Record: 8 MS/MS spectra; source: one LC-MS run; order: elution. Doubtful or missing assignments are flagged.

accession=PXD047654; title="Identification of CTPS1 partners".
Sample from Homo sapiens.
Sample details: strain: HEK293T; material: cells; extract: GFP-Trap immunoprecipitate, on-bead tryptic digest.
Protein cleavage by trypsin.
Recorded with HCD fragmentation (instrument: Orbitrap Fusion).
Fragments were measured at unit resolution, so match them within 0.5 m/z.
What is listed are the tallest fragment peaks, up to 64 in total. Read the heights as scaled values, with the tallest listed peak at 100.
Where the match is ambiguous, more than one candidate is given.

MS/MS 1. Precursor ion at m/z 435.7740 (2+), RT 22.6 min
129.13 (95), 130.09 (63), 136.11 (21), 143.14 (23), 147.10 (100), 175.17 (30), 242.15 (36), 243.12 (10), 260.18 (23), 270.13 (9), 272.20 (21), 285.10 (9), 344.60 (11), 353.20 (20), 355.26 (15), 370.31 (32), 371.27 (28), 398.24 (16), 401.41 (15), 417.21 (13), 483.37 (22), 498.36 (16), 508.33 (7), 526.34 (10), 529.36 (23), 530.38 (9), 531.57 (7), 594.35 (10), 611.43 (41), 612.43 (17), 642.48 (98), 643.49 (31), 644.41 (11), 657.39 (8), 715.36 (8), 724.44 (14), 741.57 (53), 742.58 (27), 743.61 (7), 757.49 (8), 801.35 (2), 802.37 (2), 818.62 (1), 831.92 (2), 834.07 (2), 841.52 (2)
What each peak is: [(147.10, "y1"), (260.18, "y2"), (757.49, "y7"), (370.31, "b3"), (483.37, "b4"), (611.43, "b6"), (724.44, "b7"), (129.13, "y1-H2O"), (353.20, "b3-NH3"), (594.35, "b6-NH3"), (242.15, "b2 or y2-H2O"), (612.43, "b6 M+1")]
Peptide matches:
1. LKQIGALQ | 0.85
2. anything else | 0.15

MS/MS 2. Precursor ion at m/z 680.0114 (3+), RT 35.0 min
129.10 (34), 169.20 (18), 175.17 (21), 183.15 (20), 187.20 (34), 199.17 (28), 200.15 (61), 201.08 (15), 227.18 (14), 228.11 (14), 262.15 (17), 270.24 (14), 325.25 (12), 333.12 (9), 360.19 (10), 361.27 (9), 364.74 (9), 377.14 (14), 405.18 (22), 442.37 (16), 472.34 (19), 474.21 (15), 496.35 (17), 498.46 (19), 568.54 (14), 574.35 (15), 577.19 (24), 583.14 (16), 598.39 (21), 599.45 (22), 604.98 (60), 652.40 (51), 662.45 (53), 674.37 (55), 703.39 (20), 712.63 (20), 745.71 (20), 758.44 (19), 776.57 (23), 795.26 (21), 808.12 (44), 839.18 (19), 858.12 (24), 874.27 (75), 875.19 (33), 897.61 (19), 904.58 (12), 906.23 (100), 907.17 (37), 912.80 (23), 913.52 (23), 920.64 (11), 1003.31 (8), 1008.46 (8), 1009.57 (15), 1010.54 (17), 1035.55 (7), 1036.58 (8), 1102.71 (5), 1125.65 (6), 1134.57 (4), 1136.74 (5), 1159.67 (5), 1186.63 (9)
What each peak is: -
Peptide matches: none found

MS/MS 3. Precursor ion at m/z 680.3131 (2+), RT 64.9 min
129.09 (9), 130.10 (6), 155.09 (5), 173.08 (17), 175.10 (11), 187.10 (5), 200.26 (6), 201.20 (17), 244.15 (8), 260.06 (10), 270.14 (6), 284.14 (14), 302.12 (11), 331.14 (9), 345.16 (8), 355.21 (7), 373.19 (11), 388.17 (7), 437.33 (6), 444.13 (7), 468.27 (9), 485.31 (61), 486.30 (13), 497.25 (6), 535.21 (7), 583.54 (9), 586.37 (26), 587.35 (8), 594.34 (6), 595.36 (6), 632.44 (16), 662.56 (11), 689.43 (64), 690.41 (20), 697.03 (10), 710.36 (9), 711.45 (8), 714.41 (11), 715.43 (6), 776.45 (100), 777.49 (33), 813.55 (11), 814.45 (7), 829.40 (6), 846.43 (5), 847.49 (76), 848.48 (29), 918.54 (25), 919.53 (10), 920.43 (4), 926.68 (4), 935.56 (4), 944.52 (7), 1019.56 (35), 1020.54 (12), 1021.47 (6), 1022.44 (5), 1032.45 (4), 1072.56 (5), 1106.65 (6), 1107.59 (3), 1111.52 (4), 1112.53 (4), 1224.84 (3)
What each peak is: -
Peptide matches: not identified

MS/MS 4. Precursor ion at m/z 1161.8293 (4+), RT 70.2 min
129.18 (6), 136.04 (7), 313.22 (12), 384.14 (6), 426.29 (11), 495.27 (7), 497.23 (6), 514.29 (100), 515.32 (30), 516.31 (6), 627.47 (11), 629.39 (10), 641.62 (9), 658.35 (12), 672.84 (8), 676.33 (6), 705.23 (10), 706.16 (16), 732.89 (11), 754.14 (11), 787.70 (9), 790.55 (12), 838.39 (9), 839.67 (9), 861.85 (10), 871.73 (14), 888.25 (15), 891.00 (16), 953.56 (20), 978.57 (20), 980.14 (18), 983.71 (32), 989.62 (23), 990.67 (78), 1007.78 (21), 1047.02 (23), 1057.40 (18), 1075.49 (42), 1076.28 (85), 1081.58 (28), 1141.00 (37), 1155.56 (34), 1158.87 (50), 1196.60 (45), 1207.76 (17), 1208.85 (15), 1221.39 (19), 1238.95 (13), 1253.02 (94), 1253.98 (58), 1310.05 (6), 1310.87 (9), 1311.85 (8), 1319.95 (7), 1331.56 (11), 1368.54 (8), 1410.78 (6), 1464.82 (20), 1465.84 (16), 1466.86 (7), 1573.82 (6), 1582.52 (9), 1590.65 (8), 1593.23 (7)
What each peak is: -
Peptide matches: no peptide assigned

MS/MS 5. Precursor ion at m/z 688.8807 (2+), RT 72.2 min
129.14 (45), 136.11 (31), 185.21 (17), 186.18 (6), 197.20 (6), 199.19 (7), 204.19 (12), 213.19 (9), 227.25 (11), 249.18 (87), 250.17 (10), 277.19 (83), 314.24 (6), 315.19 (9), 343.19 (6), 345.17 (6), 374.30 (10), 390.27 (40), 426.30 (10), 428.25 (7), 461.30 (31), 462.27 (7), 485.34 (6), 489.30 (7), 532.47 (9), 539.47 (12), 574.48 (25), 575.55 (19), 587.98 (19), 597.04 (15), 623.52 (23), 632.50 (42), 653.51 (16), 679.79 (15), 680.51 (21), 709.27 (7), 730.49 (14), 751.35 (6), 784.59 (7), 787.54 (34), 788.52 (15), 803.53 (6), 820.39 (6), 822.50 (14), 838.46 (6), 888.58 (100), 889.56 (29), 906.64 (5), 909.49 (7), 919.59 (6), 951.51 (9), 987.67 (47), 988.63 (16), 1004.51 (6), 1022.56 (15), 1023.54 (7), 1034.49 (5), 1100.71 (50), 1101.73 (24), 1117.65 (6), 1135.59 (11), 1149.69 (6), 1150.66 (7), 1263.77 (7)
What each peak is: -
Peptide matches: unknown

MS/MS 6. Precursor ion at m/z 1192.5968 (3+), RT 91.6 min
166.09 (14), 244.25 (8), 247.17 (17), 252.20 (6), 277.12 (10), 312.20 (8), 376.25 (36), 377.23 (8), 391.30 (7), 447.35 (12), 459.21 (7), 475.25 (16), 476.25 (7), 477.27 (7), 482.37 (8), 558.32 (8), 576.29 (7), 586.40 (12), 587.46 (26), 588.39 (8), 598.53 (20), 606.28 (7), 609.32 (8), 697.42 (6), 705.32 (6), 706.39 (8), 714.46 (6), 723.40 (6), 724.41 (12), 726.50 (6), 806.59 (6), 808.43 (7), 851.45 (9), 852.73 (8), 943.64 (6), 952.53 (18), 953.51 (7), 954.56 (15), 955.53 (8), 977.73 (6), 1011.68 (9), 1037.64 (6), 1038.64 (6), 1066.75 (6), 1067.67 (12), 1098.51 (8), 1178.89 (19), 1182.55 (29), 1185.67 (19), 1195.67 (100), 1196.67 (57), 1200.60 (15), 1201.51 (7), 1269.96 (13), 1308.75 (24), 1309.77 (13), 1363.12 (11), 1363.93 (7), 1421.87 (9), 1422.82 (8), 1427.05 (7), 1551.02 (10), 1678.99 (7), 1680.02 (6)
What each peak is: -
Peptide matches: no reliable match

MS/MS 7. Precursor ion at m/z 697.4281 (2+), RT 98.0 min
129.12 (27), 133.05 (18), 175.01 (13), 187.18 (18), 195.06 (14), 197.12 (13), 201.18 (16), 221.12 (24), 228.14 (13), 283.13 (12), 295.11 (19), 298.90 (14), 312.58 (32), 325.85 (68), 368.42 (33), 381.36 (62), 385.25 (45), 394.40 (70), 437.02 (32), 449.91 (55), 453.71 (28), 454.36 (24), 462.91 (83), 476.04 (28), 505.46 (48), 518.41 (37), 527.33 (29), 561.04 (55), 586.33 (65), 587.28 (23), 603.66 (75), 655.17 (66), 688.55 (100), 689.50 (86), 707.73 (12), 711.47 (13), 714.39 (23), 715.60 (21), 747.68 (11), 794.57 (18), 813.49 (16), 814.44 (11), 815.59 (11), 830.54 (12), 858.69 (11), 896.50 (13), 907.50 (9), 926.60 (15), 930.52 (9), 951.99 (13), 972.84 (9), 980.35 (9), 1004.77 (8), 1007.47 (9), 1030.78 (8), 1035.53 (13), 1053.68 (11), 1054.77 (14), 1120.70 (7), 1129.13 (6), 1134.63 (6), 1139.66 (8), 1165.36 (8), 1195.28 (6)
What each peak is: -
Peptide matches: no confident match

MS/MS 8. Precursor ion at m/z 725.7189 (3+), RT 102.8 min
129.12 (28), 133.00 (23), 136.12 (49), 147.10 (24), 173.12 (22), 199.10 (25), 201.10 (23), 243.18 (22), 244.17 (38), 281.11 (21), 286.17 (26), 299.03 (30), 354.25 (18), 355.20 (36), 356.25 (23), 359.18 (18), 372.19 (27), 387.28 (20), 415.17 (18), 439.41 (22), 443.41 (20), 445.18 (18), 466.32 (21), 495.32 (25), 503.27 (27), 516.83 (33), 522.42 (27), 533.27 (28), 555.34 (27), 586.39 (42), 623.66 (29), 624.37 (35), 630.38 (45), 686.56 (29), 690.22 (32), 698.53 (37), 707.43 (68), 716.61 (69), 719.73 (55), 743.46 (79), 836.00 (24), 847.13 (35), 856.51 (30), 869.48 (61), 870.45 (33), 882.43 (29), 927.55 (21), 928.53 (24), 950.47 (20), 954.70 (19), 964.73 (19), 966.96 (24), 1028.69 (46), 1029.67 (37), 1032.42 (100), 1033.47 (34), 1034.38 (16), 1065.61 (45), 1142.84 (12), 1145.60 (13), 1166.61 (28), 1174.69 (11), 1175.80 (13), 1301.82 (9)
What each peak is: -
Peptide matches: unknown